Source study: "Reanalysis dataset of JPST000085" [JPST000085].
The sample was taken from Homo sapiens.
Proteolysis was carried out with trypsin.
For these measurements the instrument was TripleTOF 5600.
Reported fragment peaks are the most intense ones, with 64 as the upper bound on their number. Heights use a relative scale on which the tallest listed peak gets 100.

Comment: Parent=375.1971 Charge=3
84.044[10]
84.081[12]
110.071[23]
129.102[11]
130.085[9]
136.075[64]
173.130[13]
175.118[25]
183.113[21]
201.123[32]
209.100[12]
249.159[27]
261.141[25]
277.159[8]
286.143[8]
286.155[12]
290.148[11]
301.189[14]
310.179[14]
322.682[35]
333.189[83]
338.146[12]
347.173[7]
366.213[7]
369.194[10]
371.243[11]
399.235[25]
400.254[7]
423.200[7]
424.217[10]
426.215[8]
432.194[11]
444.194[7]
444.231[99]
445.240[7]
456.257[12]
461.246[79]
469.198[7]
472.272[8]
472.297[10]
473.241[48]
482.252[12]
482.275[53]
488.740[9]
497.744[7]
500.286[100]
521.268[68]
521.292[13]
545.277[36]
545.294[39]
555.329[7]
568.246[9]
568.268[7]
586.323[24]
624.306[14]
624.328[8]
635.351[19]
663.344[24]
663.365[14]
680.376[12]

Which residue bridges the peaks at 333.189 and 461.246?
Gap of 128.057 observed, consistent with residue mass 128.059 for glutamine (Q).

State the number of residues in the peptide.
A total of 9 residues.

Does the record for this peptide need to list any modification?
No, none to report.

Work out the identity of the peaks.
immonium E-H2O = 84.044, immonium Y = 136.075, y1 = 175.118, b2 = 286.155, y3 = 333.189, p-H2O+++ = 369.194, a3 = 371.243, b3 = 399.235, y4 = 461.246, b4-H2O = 482.275, b4 = 500.286, y5 = 624.306, a5 = 635.351, b5 = 663.344

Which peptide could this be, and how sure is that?
REITYQGTR (prob. 0.90)

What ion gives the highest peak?
m/z 500.286, ion b4, the first 4 residues (REIT), charge 1+.

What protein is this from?
LINE-1 type transposase domain-containing protein 1 (L1TD1, Q5T7N2), residues 781 to 789.

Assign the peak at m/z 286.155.
The peak at m/z 286.155 is the ion b2, which here means the first 2 residues (RE), charge 1+.

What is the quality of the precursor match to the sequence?
The calculated m/z equals 375.2000; accordingly, the error equals -7.7 ppm.